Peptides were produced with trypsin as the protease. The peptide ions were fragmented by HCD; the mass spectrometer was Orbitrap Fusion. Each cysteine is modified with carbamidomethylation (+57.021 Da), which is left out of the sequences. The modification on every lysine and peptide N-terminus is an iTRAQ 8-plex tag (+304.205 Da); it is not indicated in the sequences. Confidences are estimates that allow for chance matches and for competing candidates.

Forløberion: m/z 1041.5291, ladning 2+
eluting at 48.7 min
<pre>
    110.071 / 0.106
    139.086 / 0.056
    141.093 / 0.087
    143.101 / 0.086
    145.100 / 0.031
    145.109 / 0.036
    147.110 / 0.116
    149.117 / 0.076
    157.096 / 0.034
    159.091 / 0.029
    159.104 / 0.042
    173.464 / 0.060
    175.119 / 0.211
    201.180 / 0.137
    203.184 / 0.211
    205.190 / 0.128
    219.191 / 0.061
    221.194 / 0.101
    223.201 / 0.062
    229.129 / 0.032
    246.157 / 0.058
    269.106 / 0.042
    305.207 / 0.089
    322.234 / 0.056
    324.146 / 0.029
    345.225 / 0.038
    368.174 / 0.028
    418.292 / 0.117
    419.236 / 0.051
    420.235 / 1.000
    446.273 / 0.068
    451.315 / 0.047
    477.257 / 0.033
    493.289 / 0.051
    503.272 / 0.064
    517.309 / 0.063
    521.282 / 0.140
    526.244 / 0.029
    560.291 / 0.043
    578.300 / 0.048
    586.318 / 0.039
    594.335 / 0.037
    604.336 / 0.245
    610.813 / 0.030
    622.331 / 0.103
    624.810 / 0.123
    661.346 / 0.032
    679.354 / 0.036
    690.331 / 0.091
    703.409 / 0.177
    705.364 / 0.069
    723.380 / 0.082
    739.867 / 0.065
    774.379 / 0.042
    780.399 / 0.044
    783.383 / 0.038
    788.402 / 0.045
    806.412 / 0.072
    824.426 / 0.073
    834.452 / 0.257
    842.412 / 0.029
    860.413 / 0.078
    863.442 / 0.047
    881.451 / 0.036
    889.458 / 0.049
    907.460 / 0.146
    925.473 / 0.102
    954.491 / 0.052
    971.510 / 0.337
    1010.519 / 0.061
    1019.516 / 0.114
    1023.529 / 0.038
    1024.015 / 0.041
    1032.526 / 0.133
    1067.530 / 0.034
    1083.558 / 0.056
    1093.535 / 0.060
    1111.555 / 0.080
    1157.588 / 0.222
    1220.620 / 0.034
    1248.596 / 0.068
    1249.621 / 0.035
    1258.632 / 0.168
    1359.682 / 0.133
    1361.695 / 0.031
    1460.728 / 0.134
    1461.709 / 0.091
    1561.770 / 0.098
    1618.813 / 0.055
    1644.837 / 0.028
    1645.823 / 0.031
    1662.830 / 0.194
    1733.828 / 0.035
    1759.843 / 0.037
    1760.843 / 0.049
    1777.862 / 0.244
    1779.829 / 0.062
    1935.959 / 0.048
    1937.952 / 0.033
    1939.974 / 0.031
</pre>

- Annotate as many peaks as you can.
  175.119: y1
246.157: y2
345.225: y3
446.273: y4
517.309: y5
604.336: y6
703.409: y7
834.452: y8
971.510: y9
1157.588: y10
1258.632: y11
1359.682: y12
1460.728: y13
1561.770: y14
1662.830: y15
420.235: b1
521.282: b2
622.331: b3
723.380: b4
824.426: b5
925.473: b6
1111.555: b7
1248.596: b8
624.810: b8^2
690.331: b9^2
739.867: b10^2
783.383: b11^2
954.491: b15^2
229.129: y2-NH3
477.257: y9-H2O^2
1644.837: y15-H2O
1645.823: y15-NH3
503.272: b2-H2O
705.364: b4-H2O
806.412: b5-H2O
907.460: b6-H2O
1093.535: b7-H2O
774.379: b11-H2O^2
860.413: b13-H2O^2
493.289: a2
594.335: a3
1083.558: a7
1220.620: a8
1032.526: precursor-H2O^2
269.106: int. HM
324.146: int. WH
368.174: int. HMV
526.244: int. TTWH
110.071: immonium H
159.091: immonium W

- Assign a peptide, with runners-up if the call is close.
  DTTTTTWHMVSATVAR
Confidence in the match: 99%

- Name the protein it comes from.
  Titin (A0A480SN35), residues 19221 to 19236; it is shared, with other genes numbering 19.

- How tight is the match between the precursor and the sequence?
  Taking 1041.5332 as the calculated m/z, the error equals -3.9 ppm.